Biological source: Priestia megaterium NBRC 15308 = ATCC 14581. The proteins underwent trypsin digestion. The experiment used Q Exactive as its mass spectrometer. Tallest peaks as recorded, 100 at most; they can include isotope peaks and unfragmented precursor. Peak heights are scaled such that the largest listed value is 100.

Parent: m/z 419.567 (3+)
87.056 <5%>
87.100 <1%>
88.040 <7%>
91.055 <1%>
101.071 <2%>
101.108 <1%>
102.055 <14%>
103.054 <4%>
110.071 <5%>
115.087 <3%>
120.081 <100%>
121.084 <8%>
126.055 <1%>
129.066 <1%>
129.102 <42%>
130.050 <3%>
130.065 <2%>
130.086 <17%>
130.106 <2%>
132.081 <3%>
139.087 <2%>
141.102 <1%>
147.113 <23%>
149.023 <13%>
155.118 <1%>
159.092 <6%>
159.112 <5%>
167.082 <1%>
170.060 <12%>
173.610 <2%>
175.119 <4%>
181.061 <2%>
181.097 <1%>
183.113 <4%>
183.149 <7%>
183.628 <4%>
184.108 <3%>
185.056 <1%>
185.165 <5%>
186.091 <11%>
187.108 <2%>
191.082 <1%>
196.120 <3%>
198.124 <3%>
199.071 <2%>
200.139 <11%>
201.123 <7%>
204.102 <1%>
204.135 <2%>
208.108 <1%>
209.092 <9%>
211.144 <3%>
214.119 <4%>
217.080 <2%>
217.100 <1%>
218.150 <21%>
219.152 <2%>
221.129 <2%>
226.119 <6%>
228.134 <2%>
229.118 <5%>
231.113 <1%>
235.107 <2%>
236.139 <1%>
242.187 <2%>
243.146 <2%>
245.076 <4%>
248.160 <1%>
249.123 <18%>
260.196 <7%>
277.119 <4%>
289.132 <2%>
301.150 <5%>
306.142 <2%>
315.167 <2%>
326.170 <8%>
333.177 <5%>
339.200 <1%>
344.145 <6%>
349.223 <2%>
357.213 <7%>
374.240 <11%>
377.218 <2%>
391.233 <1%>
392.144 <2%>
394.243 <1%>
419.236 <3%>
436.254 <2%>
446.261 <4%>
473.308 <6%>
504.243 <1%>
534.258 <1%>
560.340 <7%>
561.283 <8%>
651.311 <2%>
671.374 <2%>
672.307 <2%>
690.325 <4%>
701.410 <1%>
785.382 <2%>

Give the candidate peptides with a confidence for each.
NKPLDESVNLK (almost certain)

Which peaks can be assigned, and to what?
87.056 = a1, 88.040 = Imm-D, 101.108 = Imm-K, 102.055 = Imm-E, 129.102 = y1-H2O, 130.086 = y1-NH3, 147.113 = y1, 226.119 = b2-NH3, 242.187 = y2-H2O, 243.146 = b2, 260.196 = y2, 357.213 = y3-NH3, 374.240 = y3, 436.254 = b4-NH3, 473.308 = y4, 560.340 = y5, 671.374 = y6-H2O

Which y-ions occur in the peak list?
y1, y2, y3, y4 and y5.

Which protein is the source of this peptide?
ATP-dependent zinc metalloprotease FtsH (ftsH, A0A0B6AK30), residues 349 to 359.